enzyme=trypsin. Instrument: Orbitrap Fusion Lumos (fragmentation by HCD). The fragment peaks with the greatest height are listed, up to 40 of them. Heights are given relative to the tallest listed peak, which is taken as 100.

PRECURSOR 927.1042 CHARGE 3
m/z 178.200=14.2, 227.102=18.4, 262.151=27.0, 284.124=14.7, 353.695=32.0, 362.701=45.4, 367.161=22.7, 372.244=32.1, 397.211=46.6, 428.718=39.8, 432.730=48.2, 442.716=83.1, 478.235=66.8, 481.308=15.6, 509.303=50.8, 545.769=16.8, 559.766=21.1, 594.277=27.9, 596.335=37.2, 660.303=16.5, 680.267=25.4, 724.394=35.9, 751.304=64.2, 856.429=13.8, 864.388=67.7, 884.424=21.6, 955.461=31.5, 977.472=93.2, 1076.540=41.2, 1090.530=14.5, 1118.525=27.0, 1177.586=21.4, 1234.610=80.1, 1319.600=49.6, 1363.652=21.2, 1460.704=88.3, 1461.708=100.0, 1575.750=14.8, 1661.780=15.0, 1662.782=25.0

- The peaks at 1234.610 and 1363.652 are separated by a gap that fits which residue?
  The spacing comes out at 129.042. That corresponds to glutamate (E), residue mass 129.043.

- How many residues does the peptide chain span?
  A total of 23 residues.

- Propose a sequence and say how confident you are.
  [+229.1629]-AAHSQC[+57.0215]AYSNPEGTVLLAC[+57.0215]EESR (prob. 0.99)

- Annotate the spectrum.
  262.151	y2
680.267	y5
751.304	y6
864.388	y7
977.472	y8
1076.540	y9
1177.586	y10
1234.610	y11
1363.652	y12
1460.704	y13
1661.780	y15
372.244	b2
509.303	b3
596.335	b4
724.394	b5
362.701	b5++
884.424	b6
442.716	b6++
955.461	b7
478.235	b7++
1118.525	b8
559.766	b8++
1319.600	b10
660.303	b10++
353.695	b5-H2O++
594.277	b9-H2O++
481.308	a3
856.429	a6
1090.530	a8
227.102	PE internal
284.124	PEG internal
1461.708	y13 iso1
1662.782	y15 iso1